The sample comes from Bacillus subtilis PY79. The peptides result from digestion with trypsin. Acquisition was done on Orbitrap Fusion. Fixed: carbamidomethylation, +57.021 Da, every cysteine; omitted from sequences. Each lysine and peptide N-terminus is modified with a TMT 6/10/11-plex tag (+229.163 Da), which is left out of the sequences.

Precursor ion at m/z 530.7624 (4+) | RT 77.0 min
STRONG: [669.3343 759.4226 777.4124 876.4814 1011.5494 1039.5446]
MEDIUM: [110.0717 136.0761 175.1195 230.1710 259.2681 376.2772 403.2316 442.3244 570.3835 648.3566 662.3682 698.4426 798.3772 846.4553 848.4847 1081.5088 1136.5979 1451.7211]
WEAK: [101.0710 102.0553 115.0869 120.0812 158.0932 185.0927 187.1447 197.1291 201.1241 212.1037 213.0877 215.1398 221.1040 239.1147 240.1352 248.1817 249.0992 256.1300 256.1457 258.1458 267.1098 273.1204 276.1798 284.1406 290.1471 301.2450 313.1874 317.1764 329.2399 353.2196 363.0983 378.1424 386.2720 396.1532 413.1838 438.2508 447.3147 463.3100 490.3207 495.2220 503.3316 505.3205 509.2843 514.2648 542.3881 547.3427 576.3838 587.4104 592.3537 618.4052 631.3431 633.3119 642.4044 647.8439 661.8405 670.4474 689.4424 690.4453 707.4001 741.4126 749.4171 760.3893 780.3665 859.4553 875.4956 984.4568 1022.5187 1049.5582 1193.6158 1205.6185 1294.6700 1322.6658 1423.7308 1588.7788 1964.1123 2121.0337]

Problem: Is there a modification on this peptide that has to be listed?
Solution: No modifications to list.

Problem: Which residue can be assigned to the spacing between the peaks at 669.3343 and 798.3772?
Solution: Between the peaks lies a gap of 129.0429, matching glutamate (E), for which the residue mass is 129.0426.

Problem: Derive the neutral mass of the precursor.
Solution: With 1.00728 as the proton mass, (m/z − 1.00728) × 4 = 2119.020 Da.

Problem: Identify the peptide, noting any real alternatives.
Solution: RFDEVYPWEHELDR
Est. probability: 0.90
Lower-ranked matches: none

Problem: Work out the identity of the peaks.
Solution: 1039.5446: b6, 876.4814: b5, 777.4124: b4, 669.3343: y5, 1011.5494: a6, 1136.5979: b7, 110.0717: Imm-H, 136.0761: Imm-Y, 175.1195: y1, 848.4847: a5, 798.3772: y6, 403.2316: y3, 1451.7211: b9, 1081.5088: y8, 230.1710: intact tag, 984.4568: y7, 749.4171: a4, 267.1098: int EH, 780.3665: y6-H2O, 102.0553: Imm-E, 760.3893: b4-NH3, 256.1457: int PW-CO, 284.1406: int PW, 661.8405: b8²⁺, 514.2648: y4-H2O, 631.3431: b3-NH3, 859.4553: b5-NH3, 1588.7788: b10, 249.0992: int EH-H2O, 1423.7308: a9, 273.1204: y2-NH3, 413.1838: int PWE, 120.0812: Imm-F, 1022.5187: b6-NH3, 290.1471: y2, 495.2220: int HELD, 239.1147: int EH-CO, 1322.6658: b8, 158.0932: y1-NH3, 378.1424: int EHE-H2O, 396.1532: int EHE, 386.2720: b1

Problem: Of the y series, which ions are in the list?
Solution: y1, y2, y3, y5, y6, y7 and y8.

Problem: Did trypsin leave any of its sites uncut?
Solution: 1 altogether: after R1.